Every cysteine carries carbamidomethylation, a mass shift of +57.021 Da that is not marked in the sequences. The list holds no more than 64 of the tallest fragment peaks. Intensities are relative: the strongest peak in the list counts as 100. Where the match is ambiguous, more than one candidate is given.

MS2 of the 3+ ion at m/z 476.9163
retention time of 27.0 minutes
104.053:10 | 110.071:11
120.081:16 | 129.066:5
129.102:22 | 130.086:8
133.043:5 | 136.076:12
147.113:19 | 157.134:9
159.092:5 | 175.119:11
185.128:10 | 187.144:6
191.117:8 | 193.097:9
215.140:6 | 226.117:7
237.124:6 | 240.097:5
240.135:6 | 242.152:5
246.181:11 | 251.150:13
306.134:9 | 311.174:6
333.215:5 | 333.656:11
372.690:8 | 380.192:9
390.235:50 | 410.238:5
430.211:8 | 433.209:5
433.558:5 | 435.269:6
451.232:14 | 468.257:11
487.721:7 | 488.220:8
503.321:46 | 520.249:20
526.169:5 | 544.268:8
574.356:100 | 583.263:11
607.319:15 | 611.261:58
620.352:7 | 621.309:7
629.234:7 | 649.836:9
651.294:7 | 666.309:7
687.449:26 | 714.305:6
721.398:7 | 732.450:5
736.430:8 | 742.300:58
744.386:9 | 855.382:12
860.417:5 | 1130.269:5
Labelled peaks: y1 147.113 | y2 246.181 | y3 333.215 | y4 390.235 | y5 503.321 | y6 574.356 | y7 687.449 | b2 251.150 | b3 380.192 | b4 451.232 | b4^2+ 226.117 | b5 611.261 | b5^2+ 306.134 | b6 742.300 | b7 855.382 | b9^2+ 520.249 | y1-H2O 129.102 | y1-NH3 130.086 | a5 583.263 | a6 714.305 | internal LA-CO 157.134 | internal LA 185.128 | internal ALG 242.152 | Imm-M 104.053 | Imm-H 110.071 | Imm-C(cam) 133.043
Possible peptides:
* IHEACMLALGSVK - high
Chemical formula: C61H105N17O18S2
Calculated mass: 1427.7265 Da
Share of listed intensity explained: 66%
Bonds covered: 11 of 12
Residues whose order the peaks leave open: I1-H2

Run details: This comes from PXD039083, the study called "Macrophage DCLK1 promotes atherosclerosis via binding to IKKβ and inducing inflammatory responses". Sample: Homo sapiens. The proteins were cleaved with trypsin. Instrument: Q Exactive Plus, HCD.